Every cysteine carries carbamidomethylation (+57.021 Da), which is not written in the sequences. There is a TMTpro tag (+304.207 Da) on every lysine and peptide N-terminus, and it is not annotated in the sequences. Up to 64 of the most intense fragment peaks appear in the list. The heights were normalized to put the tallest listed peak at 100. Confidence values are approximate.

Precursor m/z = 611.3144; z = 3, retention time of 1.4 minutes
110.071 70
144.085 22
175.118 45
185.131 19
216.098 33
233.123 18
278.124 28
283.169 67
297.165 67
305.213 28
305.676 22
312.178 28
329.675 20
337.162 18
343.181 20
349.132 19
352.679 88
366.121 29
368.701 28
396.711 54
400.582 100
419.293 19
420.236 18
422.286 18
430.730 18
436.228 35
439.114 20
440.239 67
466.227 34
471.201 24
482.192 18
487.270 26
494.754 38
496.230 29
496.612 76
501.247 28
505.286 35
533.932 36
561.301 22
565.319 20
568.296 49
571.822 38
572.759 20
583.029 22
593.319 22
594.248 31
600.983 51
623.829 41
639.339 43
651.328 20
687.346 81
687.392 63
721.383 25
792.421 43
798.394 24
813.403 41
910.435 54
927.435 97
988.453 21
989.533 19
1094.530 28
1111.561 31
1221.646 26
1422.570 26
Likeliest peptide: SNSQALNSSAQQHR
ID confidence: 99%
Calculated monoisotopic mass: 1830.9257 Da | Precursor mass error: -2.4 ppm | Explained intensity: 27% | Backbone bonds with an ion: 10 of 13 | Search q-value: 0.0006 | Taxon: Homo sapiens | Measured neutral mass: 1830.921 Da | Residues whose order the peaks leave open: S1-S3
Ion assignments: 927.435: y8 | 110.071: immonium H | 440.239: y3 | 568.296: y4 | 175.118: y1 | 792.421: b5 | 639.339: y5 | 813.403: y7 | 1111.561: y10 | 312.178: y2 | 1094.530: y10-NH3 | 305.213: cleaved tag | 721.383: b4 | 593.319: b3 | 565.319: a3

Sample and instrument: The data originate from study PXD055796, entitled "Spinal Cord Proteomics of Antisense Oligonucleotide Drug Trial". The sample was taken from Homo sapiens. Enzyme: trypsin. Instrument: Orbitrap Astral, HCD.